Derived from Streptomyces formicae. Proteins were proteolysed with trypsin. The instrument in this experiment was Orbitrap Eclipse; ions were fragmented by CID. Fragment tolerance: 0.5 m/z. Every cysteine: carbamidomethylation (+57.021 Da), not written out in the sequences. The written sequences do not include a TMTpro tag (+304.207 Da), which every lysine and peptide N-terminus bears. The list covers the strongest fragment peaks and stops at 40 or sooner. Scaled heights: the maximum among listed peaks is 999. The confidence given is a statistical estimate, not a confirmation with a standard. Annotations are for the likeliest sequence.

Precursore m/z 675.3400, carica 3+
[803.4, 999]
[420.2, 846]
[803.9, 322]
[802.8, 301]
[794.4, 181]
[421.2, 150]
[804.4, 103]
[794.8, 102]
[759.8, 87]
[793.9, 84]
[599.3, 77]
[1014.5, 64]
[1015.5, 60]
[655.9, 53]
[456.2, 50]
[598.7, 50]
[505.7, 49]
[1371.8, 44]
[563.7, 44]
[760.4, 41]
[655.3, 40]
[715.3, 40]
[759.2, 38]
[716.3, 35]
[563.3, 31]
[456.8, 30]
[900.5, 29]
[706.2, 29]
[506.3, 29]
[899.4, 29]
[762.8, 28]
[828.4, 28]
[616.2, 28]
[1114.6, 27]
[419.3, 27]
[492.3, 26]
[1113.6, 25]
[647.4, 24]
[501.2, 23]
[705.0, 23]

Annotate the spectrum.
m/z 501.2: y3
m/z 616.2: y4
m/z 715.3: y5
m/z 828.4: y6
m/z 899.4: y7
m/z 1014.5: y8
m/z 1113.6: y9
m/z 803.4: y14^2+
m/z 420.2: b1
m/z 456.2: b6^2+
m/z 505.7: b7^2+
m/z 563.3: b8^2+
m/z 598.7: b9^2+
m/z 655.3: b10^2+
m/z 705.0: b11^2+
m/z 793.9: y14-18^2+
m/z 794.8: y14-17^2+
m/z 421.2: b1 iso1

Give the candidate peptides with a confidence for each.
DPHGAEVDALVDYYR (prob. 99%)

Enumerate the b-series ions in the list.
b1, b6, b7, b8, b9, b10 and b11.

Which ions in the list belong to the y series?
y3, y4, y5, y6, y7, y8, y9 and y14.